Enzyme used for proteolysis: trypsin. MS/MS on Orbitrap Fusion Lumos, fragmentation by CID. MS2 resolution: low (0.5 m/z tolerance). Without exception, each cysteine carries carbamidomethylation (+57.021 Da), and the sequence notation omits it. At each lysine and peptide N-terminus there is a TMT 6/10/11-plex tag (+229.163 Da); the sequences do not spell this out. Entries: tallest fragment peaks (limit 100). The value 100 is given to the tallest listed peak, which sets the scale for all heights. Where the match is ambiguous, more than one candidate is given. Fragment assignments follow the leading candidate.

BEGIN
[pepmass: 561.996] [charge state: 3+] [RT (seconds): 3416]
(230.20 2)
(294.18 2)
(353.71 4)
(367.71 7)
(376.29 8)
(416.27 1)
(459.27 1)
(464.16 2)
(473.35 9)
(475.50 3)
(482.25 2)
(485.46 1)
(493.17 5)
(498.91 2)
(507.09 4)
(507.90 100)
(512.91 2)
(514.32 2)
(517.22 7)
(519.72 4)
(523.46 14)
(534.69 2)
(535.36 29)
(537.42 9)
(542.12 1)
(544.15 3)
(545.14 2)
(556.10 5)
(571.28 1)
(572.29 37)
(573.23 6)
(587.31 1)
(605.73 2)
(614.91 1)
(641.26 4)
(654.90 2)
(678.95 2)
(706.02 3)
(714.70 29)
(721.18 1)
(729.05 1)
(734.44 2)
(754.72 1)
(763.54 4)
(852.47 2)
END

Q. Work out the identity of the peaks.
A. 376.29 (y1 +K) | 572.29 (y3 +PV) | 294.18 (b1++ +K) | 734.44 (b2 +F) | 367.71 (b2++) | 473.35 (b4++ +PN) | 641.26 (y4-H3PO4) | 852.47 (y6-H3PO4) | 507.90 (b5-H3PO4++) | 573.23 (y3 isotope)

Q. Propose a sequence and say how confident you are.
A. KFPNS(ph)PVK (confidence 98%)

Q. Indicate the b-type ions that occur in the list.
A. b1, b2 and b4.

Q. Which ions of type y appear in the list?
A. y1 and y3.

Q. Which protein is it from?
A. Terminal uridylyltransferase 4 (TUT4, Q5TAX3), residues 100 to 107.